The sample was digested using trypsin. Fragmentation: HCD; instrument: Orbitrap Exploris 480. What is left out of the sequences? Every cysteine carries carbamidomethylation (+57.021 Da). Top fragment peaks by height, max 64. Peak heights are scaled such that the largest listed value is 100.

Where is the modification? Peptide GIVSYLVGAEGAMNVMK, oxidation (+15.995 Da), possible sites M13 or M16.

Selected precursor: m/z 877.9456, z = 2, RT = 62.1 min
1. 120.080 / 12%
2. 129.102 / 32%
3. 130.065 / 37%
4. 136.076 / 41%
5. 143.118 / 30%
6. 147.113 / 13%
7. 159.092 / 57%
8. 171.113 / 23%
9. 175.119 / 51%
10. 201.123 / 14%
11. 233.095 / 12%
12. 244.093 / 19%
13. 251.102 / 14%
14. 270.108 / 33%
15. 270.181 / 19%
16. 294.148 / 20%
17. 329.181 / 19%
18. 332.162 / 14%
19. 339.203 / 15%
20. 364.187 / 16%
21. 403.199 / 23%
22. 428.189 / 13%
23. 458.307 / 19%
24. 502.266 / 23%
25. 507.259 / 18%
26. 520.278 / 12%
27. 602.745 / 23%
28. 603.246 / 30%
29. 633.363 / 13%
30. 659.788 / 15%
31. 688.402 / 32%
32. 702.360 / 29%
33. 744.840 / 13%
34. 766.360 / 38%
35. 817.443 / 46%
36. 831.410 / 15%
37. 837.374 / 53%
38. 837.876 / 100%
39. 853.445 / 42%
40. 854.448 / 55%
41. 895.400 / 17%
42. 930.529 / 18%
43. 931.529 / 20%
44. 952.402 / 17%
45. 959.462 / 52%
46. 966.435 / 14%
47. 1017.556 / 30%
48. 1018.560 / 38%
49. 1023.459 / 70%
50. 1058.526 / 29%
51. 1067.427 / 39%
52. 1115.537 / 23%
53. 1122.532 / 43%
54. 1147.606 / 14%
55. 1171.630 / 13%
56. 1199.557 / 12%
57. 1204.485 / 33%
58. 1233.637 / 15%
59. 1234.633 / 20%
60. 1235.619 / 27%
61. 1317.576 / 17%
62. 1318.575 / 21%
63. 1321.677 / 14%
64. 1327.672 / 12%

The modification lies on M16, hence GIVSYLVGAEGAMNVM[Oxidation]K. Agreement with y2 at 294.148 and y4 at 507.259 is found for M16 but not for M13.

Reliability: very strong
Labelled peaks: 129.102 [y1-H2O], 136.076 [imm. Y], 143.118 [a2], 147.113 [y1], 171.113 [b2], 270.181 [b3], 294.148 [y2], 339.203 [b4-H2O], 364.187 [int(SYL)], 502.266 [b5-H2O], 507.259 [y4], 520.278 [b5], 633.363 [b6], 702.360 [y7-CH4SO], 766.360 [y7], 895.400 [y8], 959.462 [y10-CH4SO], 966.435 [y9], 1023.459 [y10], 1058.526 [y11-CH4SO], 1122.532 [y11], 1235.619 [y12]
Likely interfering peptide: KLYGEYVPGDWSSESLETEAIVR [z=3] - 175.119 [y1], 458.307 [y4], 688.402 [y6], 817.443 [y7], 853.445 [b7], 930.529 [y8], 1017.556 [y9], 1233.637 [y11]